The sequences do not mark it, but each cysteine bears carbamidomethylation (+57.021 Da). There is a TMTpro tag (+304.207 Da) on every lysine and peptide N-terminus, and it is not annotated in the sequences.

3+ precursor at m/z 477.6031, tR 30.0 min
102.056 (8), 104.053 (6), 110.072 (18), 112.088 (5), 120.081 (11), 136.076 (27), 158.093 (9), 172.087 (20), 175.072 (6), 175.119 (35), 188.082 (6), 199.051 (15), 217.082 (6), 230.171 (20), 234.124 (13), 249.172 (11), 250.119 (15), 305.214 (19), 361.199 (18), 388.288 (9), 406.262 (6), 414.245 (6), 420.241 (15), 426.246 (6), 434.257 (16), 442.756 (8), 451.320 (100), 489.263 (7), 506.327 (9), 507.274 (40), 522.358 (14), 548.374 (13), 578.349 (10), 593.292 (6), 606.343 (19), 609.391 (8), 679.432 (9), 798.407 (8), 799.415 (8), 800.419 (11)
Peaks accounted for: 451.320 y1, 522.358 y2, 609.391 y3, 420.241 b1, 507.274 b2, 606.343 b3, 489.263 b2-H2O, 578.349 a3, 305.214 cleaved tag
Leading candidate: DSVTDSAK
Estimated confidence: confident, 99%
Modified residues: only the fixed ones | Formula: C48[13C]14H105N11[15N]4O22 | Theoretical neutral mass: 1429.7910 Da | Share of listed intensity explained: 39% | Bond coverage: 6 of 7 | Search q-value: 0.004 | Observed mass: 1429.787 Da

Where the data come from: The sample was obtained from Arabidopsis thaliana. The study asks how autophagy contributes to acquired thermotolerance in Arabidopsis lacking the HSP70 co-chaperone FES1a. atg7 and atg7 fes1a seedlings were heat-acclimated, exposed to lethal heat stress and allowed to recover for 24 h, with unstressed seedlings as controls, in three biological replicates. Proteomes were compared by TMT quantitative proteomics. Protease: trypsin. Setup: Q Exactive HF, HCD.